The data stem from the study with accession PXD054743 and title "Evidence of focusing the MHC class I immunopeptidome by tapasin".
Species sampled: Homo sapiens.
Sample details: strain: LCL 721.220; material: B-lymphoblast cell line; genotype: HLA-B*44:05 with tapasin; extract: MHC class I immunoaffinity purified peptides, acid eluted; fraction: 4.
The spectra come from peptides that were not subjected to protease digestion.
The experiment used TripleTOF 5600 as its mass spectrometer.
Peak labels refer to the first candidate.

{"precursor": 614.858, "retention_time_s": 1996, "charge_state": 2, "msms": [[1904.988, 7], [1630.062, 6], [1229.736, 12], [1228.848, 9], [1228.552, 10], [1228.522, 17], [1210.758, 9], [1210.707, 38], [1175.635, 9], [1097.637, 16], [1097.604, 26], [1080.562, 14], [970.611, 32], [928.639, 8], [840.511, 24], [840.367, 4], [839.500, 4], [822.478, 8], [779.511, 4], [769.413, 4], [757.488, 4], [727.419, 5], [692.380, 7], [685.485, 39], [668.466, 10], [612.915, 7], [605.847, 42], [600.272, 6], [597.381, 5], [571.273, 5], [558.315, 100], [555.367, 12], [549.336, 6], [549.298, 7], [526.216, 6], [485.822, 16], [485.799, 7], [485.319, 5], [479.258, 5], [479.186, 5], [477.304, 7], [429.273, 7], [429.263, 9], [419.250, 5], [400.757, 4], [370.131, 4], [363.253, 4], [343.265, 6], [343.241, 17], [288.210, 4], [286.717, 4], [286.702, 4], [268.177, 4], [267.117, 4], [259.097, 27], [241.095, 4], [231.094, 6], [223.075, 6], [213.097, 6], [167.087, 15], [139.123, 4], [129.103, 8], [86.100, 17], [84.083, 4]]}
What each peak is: y5 at 685.49, y5(2+) at 343.24, y6(2+) +D at 400.76, y7(2+) +G at 429.27, y8 +I at 970.61, b2 +EE at 259.10, b9 at 1097.60, b9(2+) at 549.30, y4-NH3 at 555.37, y5-NH3 at 668.47, y7-NH3 at 840.51, y8-NH3(2+) at 477.30, b5-H2O at 526.22, b9-NH3 at 1080.56, a2 at 231.09, prec-H2O(2+) at 605.85
Sequence: EEIGDLKRRL - 99%
Modified residues: none
Elemental formula: C52H93N17O17
Bonds covered: 5 of 9
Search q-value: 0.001
Protein: Cytospin-A (SPECC1L, Q69YQ0)
Precursor neutral mass: 1227.701 Da
Order not shown by the fragments: L6-R9